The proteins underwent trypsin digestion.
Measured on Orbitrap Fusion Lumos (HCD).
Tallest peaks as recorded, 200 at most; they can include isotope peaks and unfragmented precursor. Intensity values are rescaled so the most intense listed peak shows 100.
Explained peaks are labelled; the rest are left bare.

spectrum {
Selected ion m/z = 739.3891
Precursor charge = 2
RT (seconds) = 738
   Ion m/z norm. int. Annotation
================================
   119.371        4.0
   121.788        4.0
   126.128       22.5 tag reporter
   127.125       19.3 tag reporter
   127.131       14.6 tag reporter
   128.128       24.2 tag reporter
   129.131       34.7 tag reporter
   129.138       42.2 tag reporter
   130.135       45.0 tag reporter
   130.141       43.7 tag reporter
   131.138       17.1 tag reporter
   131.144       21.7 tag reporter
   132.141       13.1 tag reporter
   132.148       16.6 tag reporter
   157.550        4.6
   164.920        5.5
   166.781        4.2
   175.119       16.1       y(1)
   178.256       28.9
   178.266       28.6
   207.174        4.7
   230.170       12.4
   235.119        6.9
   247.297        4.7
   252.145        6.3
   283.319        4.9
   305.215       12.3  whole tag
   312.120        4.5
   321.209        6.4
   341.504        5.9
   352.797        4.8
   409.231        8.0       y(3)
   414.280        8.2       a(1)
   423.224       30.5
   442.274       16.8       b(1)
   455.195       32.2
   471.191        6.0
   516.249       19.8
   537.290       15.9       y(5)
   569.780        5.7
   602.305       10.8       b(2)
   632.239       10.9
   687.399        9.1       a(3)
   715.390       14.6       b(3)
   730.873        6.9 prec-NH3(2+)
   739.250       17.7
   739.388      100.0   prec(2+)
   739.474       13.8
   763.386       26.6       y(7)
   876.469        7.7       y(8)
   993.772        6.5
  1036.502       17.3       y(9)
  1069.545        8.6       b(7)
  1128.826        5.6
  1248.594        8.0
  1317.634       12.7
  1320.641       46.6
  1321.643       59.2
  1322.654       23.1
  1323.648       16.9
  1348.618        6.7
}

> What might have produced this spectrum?
1. [+304.2071]-HC[+57.0215]LPEGAPHR (prob. 99%)

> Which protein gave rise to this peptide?
Nidogen-2 (Nid2, O88322), residues 545 to 554; it is shared, with other genes numbering 1.

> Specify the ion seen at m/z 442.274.
That's b(1) at m/z 442.274, in other words the first residue (H), charge 1+.

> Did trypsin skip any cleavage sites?
Zero.

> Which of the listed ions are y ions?
y1, y3, y5, y7, y8 and y9.